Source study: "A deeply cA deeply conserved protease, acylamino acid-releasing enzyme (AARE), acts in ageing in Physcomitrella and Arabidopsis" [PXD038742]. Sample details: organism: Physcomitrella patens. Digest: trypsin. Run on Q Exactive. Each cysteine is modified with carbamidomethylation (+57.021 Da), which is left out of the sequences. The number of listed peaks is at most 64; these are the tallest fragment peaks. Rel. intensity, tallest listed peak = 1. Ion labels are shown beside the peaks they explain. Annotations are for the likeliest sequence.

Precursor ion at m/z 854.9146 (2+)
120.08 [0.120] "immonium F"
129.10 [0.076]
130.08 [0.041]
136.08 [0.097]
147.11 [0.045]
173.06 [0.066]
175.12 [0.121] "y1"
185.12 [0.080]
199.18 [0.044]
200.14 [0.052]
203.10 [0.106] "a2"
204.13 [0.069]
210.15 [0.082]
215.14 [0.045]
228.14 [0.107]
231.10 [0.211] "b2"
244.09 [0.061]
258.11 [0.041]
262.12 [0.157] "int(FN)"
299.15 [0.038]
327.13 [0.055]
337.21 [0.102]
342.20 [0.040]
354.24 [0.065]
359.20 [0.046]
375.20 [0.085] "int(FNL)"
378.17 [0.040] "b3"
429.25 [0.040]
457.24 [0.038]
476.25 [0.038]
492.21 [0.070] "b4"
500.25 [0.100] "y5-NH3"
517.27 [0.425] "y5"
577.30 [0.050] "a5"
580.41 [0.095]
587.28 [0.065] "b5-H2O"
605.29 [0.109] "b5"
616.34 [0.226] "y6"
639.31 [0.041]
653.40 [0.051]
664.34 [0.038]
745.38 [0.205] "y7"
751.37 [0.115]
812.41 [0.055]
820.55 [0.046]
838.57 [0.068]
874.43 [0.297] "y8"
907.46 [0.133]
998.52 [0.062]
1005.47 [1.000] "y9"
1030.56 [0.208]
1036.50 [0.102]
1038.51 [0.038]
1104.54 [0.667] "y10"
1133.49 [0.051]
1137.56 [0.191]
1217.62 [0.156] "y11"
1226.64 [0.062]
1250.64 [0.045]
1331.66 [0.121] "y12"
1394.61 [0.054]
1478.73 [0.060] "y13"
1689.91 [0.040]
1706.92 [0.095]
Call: TEFNLVMEEVPSSAR
Conf.: confident, 99%
PTMs: none
Calculated mass: 1707.8138 Da
Bonds covered: 10 of 14
Neutral mass: 1707.815 Da
Order taken from the database: T1-E2, P11-A14